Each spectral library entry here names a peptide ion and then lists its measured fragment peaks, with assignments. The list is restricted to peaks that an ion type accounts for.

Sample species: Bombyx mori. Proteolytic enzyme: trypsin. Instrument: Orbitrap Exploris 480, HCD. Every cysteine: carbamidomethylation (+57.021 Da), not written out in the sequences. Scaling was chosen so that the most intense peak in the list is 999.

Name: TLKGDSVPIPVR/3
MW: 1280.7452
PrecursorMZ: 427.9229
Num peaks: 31
175.12 255 y1
183.15 448 internal PI-CO
186.12 59 y3²⁺
187.14 146 a2
197.13 70 b2-H2O
211.14 118 internal PI
215.14 47 b2
242.19 16 internal LK
257.16 31 y2-NH3
260.09 14 internal GDS
274.19 30 y2
291.19 75 y5²⁺
292.65 16 b6-H2O²⁺
301.15 36 internal KGD
301.66 13 b6²⁺
343.24 14 b3
353.23 42 y3-H2O
354.21 185 y3-NH3
359.15 21 internal GDSV
371.24 999 y3
388.18 92 internal KGDS
484.32 87 y4
497.27 17 b5-H2O
515.28 41 b5
564.35 19 y5-NH3
574.32 14 a6
581.38 858 y5
584.30 102 b6-H2O
602.32 220 b6
683.38 39 b7-H2O
701.39 156 b7
Reliability: 99%

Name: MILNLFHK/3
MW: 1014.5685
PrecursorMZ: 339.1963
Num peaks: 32
110.07 818 imm H
120.08 480 imm F
129.10 169 y1-H2O
130.09 139 y1-NH3
147.11 147 y1
199.18 539 internal IL-CO
200.14 140 internal LN-CO
216.12 33 y3²⁺
217.14 999 a2
227.18 127 internal IL
228.13 323 internal LN
245.13 192 b2
257.14 118 internal FH-CO
266.16 354 y2-H2O
284.17 775 y2
285.14 426 internal FH
329.69 32 y5²⁺
341.22 126 internal ILN
358.22 31 b3
375.20 66 internal NLF
377.72 39 y6-NH3²⁺
386.23 46 y6²⁺
398.22 96 internal LFH
413.23 59 y3-H2O
431.24 370 y3
512.26 96 internal NLFH
526.31 31 y4-H2O
544.32 196 y4
641.34 188 y5-NH3
658.37 531 y5
754.43 47 y6-NH3
771.45 264 y6
Reliability: 99%

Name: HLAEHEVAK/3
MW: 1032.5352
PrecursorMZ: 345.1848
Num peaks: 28
110.07 999 imm H
129.10 356 y1-H2O
130.09 232 y1-NH3
147.11 188 y1
157.13 21 internal LA-CO
185.13 22 internal LA
200.14 25 y2-H2O
201.12 33 y2-NH3
218.15 100 y2
223.16 184 a2
229.12 24 internal EV
251.15 151 b2
267.11 27 internal EH
292.17 19 y5²⁺
294.65 152 b5²⁺
304.18 39 b3-H2O
317.22 24 y3
322.19 39 b3
359.17 172 b6²⁺
366.18 19 internal HEV
392.20 21 y7²⁺
408.70 40 b7²⁺
428.25 19 y4-H2O
446.26 35 y4
451.23 106 b4
467.19 27 internal AEHE
588.29 47 b5
717.34 26 b6
Reliability: 99%

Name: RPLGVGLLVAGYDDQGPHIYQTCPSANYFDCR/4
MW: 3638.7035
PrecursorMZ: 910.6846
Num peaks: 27
335.15 612 y2
347.22 149 b7²⁺
403.77 180 b8²⁺
450.18 103 y3
453.30 186 b9²⁺
565.24 290 y9²⁺
580.36 102 b6
597.25 162 y4
639.33 116 internal PHIYQ
693.45 449 b7
760.31 171 y5
806.53 770 b8
874.35 326 y6
905.60 289 b9
923.49 162 b18²⁺
945.39 206 y7
976.65 146 b10
1032.42 189 y8
1033.66 114 b11
1061.56 119 b20²⁺
1112.44 85 y9-NH3
1125.60 149 b21²⁺
1129.47 999 y9
1167.11 170 b22-H2O²⁺
1289.51 85 y10
1426.78 98 b14
1681.69 99 y13
Reliability: 99%